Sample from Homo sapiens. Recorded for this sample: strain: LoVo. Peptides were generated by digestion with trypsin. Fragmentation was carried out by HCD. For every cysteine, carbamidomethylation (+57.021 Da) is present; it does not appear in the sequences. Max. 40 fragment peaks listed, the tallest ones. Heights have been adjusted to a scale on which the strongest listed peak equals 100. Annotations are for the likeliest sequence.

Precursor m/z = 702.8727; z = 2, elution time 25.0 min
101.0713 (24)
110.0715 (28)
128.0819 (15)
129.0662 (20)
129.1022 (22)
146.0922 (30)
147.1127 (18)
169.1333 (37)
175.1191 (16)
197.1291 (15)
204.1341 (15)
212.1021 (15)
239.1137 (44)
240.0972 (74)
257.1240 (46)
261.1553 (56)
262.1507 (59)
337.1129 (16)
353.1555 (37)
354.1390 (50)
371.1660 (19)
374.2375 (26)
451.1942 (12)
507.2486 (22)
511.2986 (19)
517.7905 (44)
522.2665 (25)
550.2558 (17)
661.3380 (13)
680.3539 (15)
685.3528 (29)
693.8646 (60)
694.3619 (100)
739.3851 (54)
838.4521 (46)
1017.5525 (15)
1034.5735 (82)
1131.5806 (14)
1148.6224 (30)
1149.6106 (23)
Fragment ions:
147.1127 y1 +K
204.1341 y2 +G
261.1553 y3 +G
374.2375 y4 +I
511.2986 y5 +H
739.3851 y7 +NN
838.4521 y8 +V
1034.5735 y10 +PV
517.7905 y10^2+
1148.6224 y11 +N
257.1240 b2 +QQ
371.1660 b3 +N
129.1022 y1-H2O
1017.5525 y10-NH3
1131.5806 y11-NH3
239.1137 b2-H2O
240.0972 b2-NH3
353.1555 b3-H2O
354.1390 b3-NH3
451.1942 b4-NH3
550.2558 b5-NH3
507.2486 b9-H2O^2+
101.0713 a1
693.8646 parent-H2O^2+
694.3619 parent-NH3^2+
169.1333 PV-CO internal
197.1291 PV internal
212.1021 NP internal
661.3380 PVVNNH internal
110.0715 Imm-H
First choice: QQNPVVNNHIGGK
Estimated confidence: 99%
Other contenders: none in contention
Protein match: Integrator complex subunit 6 (INTS6, Q9UL03)
Location: 668-680
Species: Homo sapiens
Residues the ladder does not order: P4-V5